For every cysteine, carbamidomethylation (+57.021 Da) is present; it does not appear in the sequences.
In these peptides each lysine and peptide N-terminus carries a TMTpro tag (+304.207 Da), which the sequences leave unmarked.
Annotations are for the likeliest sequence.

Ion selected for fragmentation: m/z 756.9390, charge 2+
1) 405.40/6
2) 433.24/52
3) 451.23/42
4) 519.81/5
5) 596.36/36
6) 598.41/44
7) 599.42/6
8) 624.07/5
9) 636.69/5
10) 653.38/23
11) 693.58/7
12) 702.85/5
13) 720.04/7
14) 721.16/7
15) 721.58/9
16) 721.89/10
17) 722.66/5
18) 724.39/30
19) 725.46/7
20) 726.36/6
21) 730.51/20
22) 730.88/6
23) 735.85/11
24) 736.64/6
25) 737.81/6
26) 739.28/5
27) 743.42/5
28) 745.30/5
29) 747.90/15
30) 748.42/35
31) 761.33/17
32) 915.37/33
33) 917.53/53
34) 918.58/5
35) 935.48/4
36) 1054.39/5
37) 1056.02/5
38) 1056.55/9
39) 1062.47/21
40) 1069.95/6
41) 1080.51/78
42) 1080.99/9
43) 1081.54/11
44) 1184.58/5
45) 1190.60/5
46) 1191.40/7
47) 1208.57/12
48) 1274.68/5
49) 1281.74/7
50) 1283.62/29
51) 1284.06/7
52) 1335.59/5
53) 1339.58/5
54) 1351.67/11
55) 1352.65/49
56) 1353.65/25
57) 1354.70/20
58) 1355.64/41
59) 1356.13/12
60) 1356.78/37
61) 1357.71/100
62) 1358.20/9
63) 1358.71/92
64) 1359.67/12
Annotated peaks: y6+ = 1080.51, y5+ = 917.53, b1+ = 433.24, y2+ = 598.41, y1+ = 451.23, b2+ = 596.36, b5+ = 915.37, b3+ = 653.38, b6+ = 1062.47, y3+ = 761.33, parent-H2O++ = 747.90, y2+ 13C = 599.42, a1+ = 405.40, y3-H2O+ = 743.42, y5+ 13C = 918.58
Possible identities:
  QYGVYFK: 99%
Modified residues: only the fixed ones | Chemical formula: C61[13C]14H111N11[15N]4O17 | Monoisotopic mass: 1511.8633 Da | Share of listed intensity explained: 37% | Source protein: Alpha-glucosides-binding periplasmic protein AglE (KY5_3136, A0A291Q9P4) | Position in protein: 169-175 | Protein's organism: Streptomyces formicae | Neutral mass: 1511.863 Da | Order not shown by the fragments: none

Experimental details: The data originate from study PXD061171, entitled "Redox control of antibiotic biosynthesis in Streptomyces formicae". Origin (species): Streptomyces formicae. Proteins were proteolysed with trypsin. Mass spectrometer: Orbitrap Eclipse. Fragmentation method: CID. Fragment tolerance: 0.5 m/z.